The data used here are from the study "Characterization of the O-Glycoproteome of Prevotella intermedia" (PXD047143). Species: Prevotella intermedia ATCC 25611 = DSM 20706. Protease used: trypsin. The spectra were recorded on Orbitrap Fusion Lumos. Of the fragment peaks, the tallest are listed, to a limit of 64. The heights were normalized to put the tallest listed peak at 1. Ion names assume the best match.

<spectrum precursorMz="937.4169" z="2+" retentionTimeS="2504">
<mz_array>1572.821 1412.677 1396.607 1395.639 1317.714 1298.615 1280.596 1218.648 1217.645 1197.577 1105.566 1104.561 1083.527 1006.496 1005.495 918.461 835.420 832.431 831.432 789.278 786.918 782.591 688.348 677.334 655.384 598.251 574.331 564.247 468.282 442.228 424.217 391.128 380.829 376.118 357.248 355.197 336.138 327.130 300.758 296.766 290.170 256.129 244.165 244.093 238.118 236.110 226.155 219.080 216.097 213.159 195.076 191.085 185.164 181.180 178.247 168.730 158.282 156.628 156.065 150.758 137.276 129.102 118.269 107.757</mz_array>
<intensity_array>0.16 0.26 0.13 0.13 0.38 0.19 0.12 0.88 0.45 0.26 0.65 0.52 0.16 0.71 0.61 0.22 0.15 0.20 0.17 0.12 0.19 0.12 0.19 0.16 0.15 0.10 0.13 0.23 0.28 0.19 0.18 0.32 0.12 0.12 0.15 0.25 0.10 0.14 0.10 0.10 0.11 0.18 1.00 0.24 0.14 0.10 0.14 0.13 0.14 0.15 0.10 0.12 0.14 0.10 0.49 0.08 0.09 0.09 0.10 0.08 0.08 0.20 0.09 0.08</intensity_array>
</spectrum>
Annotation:
| m/z | ion |
|---|---|
| 129.102 | y1-H2O |
| 216.097 | a2 |
| 226.155 | y2-H2O |
| 244.093 | b2 |
| 244.165 | y2 |
| 327.130 | b3-CH4SO |
| 357.248 | y3 |
| 391.128 | b3 |
| 688.348 | y6 |
| 835.420 | y7 |
| 918.461 | y8-H2O |
| 1083.527 | y9 |
| 1197.577 | y10 |
| 1298.615 | y11 |
| 1395.639 | y12-NH3 |
| 1412.677 | y12 |
Sequence: NEM(ox)ANTNFTFDTDIPK
Probability: 99%
Error: -0.4 ppm
Matched intensity: 28%
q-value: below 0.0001
Precursor neutral mass: 1872.819 Da
Looks chimeric with: IVSPGTVIVSSGAEVSNVR/2 at m/z 936.01, with b2 213.159, y5 574.331, y8 831.432, y10 1005.495, y11 1104.561, y12 1217.645